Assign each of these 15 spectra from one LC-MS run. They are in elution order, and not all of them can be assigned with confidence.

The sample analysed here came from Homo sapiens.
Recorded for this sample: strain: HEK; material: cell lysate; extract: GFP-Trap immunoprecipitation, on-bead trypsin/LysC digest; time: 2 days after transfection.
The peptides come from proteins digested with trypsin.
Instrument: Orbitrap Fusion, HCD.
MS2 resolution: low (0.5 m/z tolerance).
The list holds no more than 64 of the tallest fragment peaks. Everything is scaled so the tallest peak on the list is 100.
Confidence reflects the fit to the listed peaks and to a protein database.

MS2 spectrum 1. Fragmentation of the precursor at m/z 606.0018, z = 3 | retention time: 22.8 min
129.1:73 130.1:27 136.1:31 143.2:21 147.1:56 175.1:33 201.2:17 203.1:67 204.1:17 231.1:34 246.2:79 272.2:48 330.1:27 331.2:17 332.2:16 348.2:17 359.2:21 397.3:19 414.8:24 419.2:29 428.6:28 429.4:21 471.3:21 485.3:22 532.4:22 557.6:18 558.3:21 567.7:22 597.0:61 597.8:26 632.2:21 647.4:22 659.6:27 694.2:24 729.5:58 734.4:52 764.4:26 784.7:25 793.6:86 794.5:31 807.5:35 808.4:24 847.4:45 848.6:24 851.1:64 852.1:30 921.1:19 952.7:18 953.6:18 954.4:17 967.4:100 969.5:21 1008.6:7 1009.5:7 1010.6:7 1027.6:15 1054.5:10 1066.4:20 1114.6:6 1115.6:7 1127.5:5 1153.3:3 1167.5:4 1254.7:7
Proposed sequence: TEQAGR[Dimethyl]NALLSDISKGK
Confidence: likely
Peak labels: 129.1 y1-H2O, 147.1 y1, 203.1 a2, 204.1 y2, 231.1 b2, 359.2 b3, 419.2 y4, 428.6 b8^2, 485.3 b9^2, 532.4 y5, 557.6 b16^3, 647.4 y6, 694.2 y13^2, 729.5 y14^2, 734.4 y7, 784.7 y15-H2O^2, 793.6 y15^2, 847.4 y8, 848.6 y8 isotope, 969.5 b9

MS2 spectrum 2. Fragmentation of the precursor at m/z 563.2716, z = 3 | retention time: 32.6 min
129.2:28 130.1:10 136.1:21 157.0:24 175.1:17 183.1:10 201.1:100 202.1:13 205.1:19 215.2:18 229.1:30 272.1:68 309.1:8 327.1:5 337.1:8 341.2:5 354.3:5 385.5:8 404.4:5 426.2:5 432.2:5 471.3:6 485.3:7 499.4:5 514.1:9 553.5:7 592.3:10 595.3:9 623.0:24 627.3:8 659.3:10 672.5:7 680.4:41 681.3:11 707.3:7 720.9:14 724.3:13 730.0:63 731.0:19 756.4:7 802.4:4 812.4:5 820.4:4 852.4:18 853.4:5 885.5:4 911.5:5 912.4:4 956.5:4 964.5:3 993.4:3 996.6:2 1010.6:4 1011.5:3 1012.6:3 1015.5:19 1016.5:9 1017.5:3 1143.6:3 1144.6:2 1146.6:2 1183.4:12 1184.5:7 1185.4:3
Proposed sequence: DLVDTQYKEYQER with an M+1 precursor
Confidence: near certain
Share of listed intensity explained: 54%; Organism: Homo sapiens
Peak labels: 136.1 Y immonium, 157.0 y1-H2O, 175.1 y1, 201.1 a2, 229.1 b2, 337.1 b6^2, 432.2 y3, 595.3 y4, 623.0 y9^2, 672.5 b6, 680.4 y10^2, 707.3 y5-NH3, 720.9 y11-H2O^2, 724.3 y5, 730.0 y11^2, 852.4 y6, 853.4 y6 isotope, 1015.5 y7, 1016.5 y7 isotope, 1143.6 y8, 1144.6 y8 isotope

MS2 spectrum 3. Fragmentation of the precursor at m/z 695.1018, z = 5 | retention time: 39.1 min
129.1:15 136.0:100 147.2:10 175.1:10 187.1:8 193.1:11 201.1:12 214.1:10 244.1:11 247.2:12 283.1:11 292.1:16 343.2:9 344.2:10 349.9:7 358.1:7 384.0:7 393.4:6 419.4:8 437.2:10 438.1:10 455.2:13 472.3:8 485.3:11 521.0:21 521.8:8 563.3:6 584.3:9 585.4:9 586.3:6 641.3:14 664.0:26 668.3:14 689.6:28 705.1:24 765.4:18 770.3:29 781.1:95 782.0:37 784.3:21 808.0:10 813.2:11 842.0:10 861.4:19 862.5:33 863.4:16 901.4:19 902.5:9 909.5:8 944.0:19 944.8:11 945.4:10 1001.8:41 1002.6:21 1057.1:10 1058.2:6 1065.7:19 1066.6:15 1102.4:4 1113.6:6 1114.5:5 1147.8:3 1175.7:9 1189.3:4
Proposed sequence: QYYFNSSGSSGYQDYYPHGRPDHYEEAPR with an M+1 precursor
Confidence: near certain
Share of listed intensity explained: 49%; Organism: Homo sapiens
Peak labels: 136.0 Y immonium, 175.1 y1, 292.1 b2, 343.2 y3, 437.2 b3-H2O, 455.2 b3, 472.3 y4, 584.3 b4-H2O or y5-NH3, 664.0 y11^2, 668.3 y16^3, 781.1 y13^2, 813.2 y20^3 or b21-H2O^3, 861.4 y22^3, 862.5 y14^2, 901.4 y7, 902.5 y7 isotope, 944.0 y15^2, 1001.8 y16^2, 1065.7 y17^2, 1113.6 y9, 1175.7 y19^2

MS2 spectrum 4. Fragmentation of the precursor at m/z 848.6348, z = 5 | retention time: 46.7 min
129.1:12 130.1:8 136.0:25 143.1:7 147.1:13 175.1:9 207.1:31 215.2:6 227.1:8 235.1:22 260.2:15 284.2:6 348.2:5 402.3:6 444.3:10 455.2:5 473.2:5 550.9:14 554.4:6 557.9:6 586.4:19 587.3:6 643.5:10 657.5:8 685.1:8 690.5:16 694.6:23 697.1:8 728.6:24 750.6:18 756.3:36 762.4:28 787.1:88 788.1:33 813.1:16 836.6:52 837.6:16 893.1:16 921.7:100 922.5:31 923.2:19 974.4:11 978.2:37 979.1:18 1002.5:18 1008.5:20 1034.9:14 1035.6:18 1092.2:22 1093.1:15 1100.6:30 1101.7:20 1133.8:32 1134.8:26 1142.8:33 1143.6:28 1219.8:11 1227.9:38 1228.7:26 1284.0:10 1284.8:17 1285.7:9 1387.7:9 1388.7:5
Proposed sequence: AYLSAHLKETEQDRPSQNNTIGLVGQTDAPEVTREELK with an M+1 precursor
Confidence: very likely
Share of listed intensity explained: 60%; Organism: Homo sapiens
Peak labels: 129.1 y1-H2O, 136.0 Y immonium, 147.1 y1, 207.1 a2, 235.1 b2, 260.2 y2, 348.2 b3, 550.9 y9^2, 557.9 b10^2, 586.4 y10^2, 657.5 y5-NH3, 694.6 y12^2, 756.3 b7, 762.4 y21^3 or b20^3, 787.1 y14^2, 836.6 y15^2, 893.1 y16^2, 921.7 y17^2, 978.2 b17^2 or y18^2, 1092.2 b19^2, 1100.6 y9, 1101.7 y9 isotope, 1133.8 b20-H2O^2 or y21-H2O^2, 1142.8 y21^2 or b20^2, 1227.9 b22^2, 1284.0 b23^2 or b35^3, 1387.7 y12, 1388.7 y12 isotope

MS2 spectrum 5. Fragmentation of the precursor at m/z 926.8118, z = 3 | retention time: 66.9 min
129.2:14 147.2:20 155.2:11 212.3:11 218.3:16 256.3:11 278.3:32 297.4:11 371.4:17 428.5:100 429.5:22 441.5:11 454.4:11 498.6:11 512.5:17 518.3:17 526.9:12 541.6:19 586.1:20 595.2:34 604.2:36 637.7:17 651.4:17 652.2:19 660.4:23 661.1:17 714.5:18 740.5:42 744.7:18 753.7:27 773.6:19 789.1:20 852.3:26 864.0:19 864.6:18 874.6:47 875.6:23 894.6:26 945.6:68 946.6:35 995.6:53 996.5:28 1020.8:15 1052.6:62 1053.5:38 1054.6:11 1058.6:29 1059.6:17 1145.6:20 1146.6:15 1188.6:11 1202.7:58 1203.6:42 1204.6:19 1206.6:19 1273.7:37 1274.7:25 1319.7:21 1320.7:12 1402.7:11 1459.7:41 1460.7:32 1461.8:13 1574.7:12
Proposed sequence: VRGQAGGGGPGTGPGLGEAGSLATCELPLAK
Confidence: very likely
Organism: Homo sapiens
Peak labels: 147.2 y1, 218.3 y2, 256.3 b2, 428.5 y4, 429.5 y4 isotope, 498.6 b12^2, 526.9 b13^2, 604.2 b15^2, 651.4 b16-H2O^2, 660.4 b16^2, 740.5 b9, 744.7 b18-H2O^2, 753.7 b18^2, 773.6 y7, 789.1 b19^2, 864.0 y18^2, 874.6 y8, 875.6 y8 isotope, 894.6 b11, 945.6 y9, 946.6 y9 isotope, 995.6 b12, 996.5 b12 isotope, 1052.6 b13, 1053.5 b13 isotope, 1058.6 y10, 1059.6 y10 isotope, 1145.6 y11, 1146.6 y11 isotope, 1188.6 b15-H2O, 1202.7 y12, 1203.6 y12 isotope, 1206.6 b15, 1273.7 y13, 1274.7 y13 isotope, 1319.7 b16, 1320.7 b16 isotope, 1402.7 y14, 1459.7 y15, 1460.7 y15 isotope

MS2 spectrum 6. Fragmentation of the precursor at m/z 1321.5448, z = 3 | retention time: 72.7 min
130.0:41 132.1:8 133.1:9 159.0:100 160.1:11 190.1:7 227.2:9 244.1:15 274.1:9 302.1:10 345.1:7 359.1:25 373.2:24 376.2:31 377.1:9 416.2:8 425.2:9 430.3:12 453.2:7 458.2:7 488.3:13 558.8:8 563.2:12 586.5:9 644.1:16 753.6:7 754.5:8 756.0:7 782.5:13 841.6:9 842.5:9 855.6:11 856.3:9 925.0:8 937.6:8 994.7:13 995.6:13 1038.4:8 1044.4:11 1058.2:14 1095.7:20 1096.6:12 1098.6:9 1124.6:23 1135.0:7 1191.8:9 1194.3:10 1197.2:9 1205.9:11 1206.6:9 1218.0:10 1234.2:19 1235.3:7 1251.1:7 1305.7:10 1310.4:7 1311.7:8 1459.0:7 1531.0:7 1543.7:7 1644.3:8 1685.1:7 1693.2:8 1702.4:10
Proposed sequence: SGGGGHGSSR[Methyl]GFGGGGYGGFYNSDGYGGNYNSQGVDWWGN
Confidence: long shot
Peak labels: 130.0 b4^2, 133.1 y1, 159.0 W immonium, 190.1 y2, 227.2 b6^2, 359.1 y3-NH3, 376.2 y3, 377.1 y3 isotope, 425.2 a6, 453.2 b6, 644.1 b16^2, 782.5 b19^2, 856.3 b20^2, 937.6 b21^2, 994.7 b22^2, 1044.4 b33^3, 1095.7 b24^2, 1205.9 b26^2, 1234.2 b27^2, 1310.4 b29-H2O^2

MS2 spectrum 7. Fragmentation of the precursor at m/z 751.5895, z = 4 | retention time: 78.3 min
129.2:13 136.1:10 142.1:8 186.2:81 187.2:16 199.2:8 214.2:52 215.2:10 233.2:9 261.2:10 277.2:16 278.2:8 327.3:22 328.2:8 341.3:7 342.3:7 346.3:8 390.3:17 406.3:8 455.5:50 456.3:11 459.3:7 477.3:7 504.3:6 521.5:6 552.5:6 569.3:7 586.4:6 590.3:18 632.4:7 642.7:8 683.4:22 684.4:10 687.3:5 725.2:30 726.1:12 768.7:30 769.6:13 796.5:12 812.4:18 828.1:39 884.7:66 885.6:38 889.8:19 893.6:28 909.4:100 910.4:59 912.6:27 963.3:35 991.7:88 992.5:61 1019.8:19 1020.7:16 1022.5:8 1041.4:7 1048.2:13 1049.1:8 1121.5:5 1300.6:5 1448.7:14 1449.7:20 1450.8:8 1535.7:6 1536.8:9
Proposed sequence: none found

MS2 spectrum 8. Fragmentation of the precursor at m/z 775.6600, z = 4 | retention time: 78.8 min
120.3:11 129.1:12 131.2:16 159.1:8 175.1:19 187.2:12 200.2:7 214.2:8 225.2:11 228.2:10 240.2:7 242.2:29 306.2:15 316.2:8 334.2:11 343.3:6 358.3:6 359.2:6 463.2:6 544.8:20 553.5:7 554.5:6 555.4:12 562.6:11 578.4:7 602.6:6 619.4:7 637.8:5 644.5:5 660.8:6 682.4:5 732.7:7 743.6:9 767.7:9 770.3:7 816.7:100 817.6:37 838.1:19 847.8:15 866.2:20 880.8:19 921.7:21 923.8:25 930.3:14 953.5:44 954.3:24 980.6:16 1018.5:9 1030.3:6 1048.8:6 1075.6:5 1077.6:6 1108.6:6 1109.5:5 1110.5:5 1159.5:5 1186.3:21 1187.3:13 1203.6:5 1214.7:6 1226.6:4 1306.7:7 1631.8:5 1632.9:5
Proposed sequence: LQTQEKPNTTVQVPAFLQELVDRDNSK with an M+1 precursor
Confidence: near certain
Share of listed intensity explained: 43%; Organism: Homo sapiens
Peak labels: 120.3 F immonium, 129.1 y1-H2O, 214.2 a2, 225.2 b2-NH3, 242.2 b2, 343.3 b3, 463.2 y4, 544.8 y14^3, 619.4 y5, 732.7 y12^2, 767.7 y13^2, 816.7 y14^2, 866.2 y15^2, 930.3 y16^2, 953.5 y25^3, 1030.3 y18^2, 1075.6 y9, 1186.3 y21^2, 1203.6 y10, 1631.8 y14, 1632.9 y14 isotope

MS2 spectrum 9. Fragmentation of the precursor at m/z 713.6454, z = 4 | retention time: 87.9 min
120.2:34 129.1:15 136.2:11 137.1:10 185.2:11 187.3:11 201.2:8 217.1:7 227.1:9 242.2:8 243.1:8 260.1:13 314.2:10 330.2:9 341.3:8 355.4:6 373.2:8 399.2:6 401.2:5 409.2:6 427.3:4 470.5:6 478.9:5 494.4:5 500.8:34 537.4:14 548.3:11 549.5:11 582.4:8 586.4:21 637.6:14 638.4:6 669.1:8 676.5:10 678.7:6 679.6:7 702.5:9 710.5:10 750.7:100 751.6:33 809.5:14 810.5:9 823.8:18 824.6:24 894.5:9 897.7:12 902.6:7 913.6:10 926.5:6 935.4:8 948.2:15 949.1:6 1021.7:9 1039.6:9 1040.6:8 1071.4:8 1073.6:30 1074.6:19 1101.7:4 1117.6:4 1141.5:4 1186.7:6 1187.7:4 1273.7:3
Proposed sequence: VLQQLQVFTFFPESLPATKKPFER with an M+1 precursor
Confidence: near certain
Share of listed intensity explained: 50%; Organism: Homo sapiens
Peak labels: 120.2 F immonium, 185.2 a2, 341.3 b3, 500.8 y13^3, 537.4 y9^2, 548.3 y4, 582.4 b5, 637.6 y11^2, 676.5 y5, 710.5 b6, 750.7 y13^2, 809.5 b7, 823.8 y14^2 or b14-H2O^2, 897.7 y15^2, 948.2 y16^2, 1021.7 y17^2, 1039.6 b9-H2O, 1073.6 y9, 1074.6 y9 isotope, 1273.7 y11

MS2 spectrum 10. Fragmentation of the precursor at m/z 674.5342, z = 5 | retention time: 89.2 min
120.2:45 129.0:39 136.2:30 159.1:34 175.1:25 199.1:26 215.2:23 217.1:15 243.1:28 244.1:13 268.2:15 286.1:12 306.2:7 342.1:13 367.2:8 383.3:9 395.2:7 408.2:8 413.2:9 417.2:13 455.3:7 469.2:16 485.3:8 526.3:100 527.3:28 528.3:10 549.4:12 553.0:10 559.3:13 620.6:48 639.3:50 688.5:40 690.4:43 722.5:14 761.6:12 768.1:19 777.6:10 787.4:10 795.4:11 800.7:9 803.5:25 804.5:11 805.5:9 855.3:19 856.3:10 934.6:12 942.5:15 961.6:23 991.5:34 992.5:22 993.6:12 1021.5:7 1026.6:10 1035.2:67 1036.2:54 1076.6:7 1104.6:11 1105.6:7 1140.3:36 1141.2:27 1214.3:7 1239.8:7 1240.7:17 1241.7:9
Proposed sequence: KIYKDQMEYMLQNHVFPLFSSELGYMR with an M+1 precursor
Confidence: near certain
Share of listed intensity explained: 42%; Organism: Homo sapiens
Peak labels: 120.2 F immonium, 136.2 Y immonium, 175.1 y1, 306.2 y2, 469.2 y3, 526.3 y4, 527.3 y4 isotope, 639.3 y5, 690.4 b16^3, 722.5 b11^2, 768.1 y6, 855.3 y7, 856.3 y7 isotope, 942.5 y8, 961.6 b15^2, 1021.5 b25^3, 1035.2 b16^2, 1140.3 b18^2

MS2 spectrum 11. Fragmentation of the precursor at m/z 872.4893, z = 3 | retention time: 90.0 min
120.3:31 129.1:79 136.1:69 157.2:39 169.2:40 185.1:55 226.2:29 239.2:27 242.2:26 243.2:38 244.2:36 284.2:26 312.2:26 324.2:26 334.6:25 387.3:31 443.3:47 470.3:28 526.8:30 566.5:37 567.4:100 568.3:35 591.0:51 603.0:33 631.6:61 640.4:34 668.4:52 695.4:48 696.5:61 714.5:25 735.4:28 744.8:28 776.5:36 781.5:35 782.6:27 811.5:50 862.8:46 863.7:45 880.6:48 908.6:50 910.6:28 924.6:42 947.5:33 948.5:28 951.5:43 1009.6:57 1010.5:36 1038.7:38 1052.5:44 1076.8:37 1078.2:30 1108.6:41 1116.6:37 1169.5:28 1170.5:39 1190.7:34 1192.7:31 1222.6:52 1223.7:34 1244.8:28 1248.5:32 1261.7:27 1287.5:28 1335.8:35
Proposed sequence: GGRVNIVDLQQVINVDLIHIENR with an M+1 precursor
Confidence: near certain
Share of listed intensity explained: 33%; Organism: Homo sapiens
Peak labels: 136.1 b3^2, 157.2 y1-H2O, 243.2 a3, 334.6 y5^2, 526.8 b10^2, 591.0 b11^2, 640.4 b12^2, 668.4 y5, 696.5 b7, 744.8 b14-H2O^2, 781.5 y6, 811.5 b8, 924.6 b9, 1009.6 y8, 1010.5 y8 isotope, 1108.6 y9, 1222.6 y10, 1223.7 y10 isotope, 1261.7 b12-H2O, 1335.8 y11

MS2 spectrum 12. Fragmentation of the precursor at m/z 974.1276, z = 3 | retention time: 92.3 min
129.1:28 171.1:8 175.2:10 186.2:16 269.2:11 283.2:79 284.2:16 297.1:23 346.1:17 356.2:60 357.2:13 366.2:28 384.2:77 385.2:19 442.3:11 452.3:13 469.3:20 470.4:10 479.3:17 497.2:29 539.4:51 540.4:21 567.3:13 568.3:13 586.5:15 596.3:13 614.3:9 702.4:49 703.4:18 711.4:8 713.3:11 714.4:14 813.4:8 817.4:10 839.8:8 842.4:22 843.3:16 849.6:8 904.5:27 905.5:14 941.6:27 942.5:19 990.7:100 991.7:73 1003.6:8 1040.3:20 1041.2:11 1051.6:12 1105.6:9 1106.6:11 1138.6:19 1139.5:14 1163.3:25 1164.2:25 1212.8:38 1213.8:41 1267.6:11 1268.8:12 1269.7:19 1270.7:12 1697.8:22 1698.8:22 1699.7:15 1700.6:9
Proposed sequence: SGD[-18.0106]AAIVDMVPGKPMCVESFSDYPPLGR
Confidence: long shot
Alternatives: S[-18.0106]GDAAIVDMVPGKPMCVESFSDYPPLGR (long shot)
Peak labels for the leading candidate: 175.2 y1, 356.2 a5 or b8^2, 366.2 b5-H2O, 384.2 b5, 385.2 b5 isotope, 442.3 y4, 469.3 a6, 479.3 b6-H2O, 497.2 b6, 539.4 y5, 540.4 y5 isotope, 596.3 b7, 702.4 y6, 703.4 y6 isotope, 711.4 b8, 817.4 y7, 842.4 b9, 849.6 y15^2, 904.5 y8, 905.5 y8 isotope, 941.6 b10, 942.5 b10 isotope, 990.7 y18^2, 1040.3 y19^2, 1051.6 y9, 1105.6 y20^2, 1138.6 y10, 1139.5 y10 isotope, 1163.3 y21^2, 1212.8 y22^2, 1267.6 y11, 1697.8 y15, 1698.8 y15 isotope

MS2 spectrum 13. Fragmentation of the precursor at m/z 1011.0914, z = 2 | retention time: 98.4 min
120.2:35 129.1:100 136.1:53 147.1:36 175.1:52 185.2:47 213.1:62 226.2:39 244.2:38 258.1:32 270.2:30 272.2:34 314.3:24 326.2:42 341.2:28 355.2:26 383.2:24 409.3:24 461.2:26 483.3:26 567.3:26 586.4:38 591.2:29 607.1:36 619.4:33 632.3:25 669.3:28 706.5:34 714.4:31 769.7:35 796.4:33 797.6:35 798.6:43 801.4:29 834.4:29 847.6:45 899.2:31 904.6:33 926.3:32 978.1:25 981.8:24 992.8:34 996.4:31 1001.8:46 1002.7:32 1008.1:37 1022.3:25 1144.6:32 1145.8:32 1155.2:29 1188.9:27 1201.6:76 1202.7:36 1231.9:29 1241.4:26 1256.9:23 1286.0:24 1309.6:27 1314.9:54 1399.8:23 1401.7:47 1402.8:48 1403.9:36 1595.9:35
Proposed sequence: LVIVGHSLGGGAAALLATMLR with an M+1 precursor
Confidence: near certain
Share of listed intensity explained: 37%; Organism: Homo sapiens
Peak labels: 175.1 y1, 185.2 a2, 213.1 b2, 270.2 y2-H2O, 326.2 b3, 567.3 b13^2, 591.2 y5, 619.4 b6, 706.5 b7, 798.6 y17^2, 801.4 b8-H2O or b18^2, 904.6 y19^2, 1001.8 precursor-H2O^2, 1144.6 y12, 1201.6 y13, 1202.7 y13 isotope, 1314.9 y14, 1401.7 y15, 1402.8 y15 isotope, 1595.9 y17

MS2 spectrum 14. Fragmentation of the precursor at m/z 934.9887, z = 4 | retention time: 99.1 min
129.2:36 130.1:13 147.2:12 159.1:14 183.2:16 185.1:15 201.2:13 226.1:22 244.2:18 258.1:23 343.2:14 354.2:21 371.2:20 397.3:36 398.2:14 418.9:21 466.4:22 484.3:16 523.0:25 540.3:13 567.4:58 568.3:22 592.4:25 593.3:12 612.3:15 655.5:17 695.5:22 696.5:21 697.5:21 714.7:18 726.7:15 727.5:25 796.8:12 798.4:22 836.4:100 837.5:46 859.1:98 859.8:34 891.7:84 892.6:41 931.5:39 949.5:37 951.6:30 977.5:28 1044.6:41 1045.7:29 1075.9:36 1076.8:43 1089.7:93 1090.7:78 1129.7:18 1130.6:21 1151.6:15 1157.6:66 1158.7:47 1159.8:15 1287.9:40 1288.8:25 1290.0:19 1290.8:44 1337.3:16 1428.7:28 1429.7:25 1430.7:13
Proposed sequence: TRNSPVFELLPCGIIQGEPGAQPQLITFHPSFNK with an M+1 precursor
Confidence: very likely
Organism: Homo sapiens
Peak labels: 129.2 y1-H2O, 147.2 y1, 244.2 y2-NH3, 258.1 b2, 354.2 b3-H2O, 466.4 b8^2, 523.0 b9^2, 592.4 y5, 593.3 y5 isotope, 655.5 b6, 891.7 y16^2, 931.5 b8, 977.5 y8, 1044.6 b9, 1045.7 b9 isotope, 1129.7 a10, 1157.6 b10, 1158.7 b10 isotope, 1428.7 y12, 1429.7 y12 isotope

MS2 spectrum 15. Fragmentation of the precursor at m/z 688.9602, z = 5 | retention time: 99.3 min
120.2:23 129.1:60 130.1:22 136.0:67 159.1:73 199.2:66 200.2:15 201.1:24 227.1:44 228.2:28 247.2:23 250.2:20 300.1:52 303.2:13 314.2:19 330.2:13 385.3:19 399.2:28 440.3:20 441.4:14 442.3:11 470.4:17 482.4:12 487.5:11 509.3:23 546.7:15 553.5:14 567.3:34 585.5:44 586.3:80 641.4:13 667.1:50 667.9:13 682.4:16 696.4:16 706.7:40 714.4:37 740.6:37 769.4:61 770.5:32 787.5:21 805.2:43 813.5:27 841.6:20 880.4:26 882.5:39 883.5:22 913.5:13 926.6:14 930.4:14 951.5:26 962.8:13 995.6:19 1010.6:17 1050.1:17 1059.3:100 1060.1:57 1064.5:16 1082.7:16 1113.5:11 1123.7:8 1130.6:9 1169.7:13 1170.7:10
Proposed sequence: ILWSFGTLNYKPPNAEEFYSSLISEIHRK with an M+1 precursor
Confidence: very likely
Share of listed intensity explained: 58%; Organism: Homo sapiens
Peak labels: 120.2 F immonium, 129.1 y1-H2O, 136.0 Y immonium, 159.1 W immonium, 199.2 a2, 227.1 b2, 303.2 y2, 385.3 a3 or y6^2, 440.3 y3, 553.5 y4, 585.5 y10^2, 667.1 y11^2, 682.4 y5, 706.7 y18^3, 740.6 y12^2, 769.4 y6, 770.5 y6 isotope, 787.5 b7-H2O, 805.2 b7 or y13^2, 841.6 y21^3, 882.5 y7, 883.5 y7 isotope, 995.6 y8, 1010.6 y17^2, 1050.1 y18-H2O^2, 1059.3 y18^2, 1064.5 y9-H2O, 1082.7 y9, 1169.7 y10, 1170.7 y10 isotope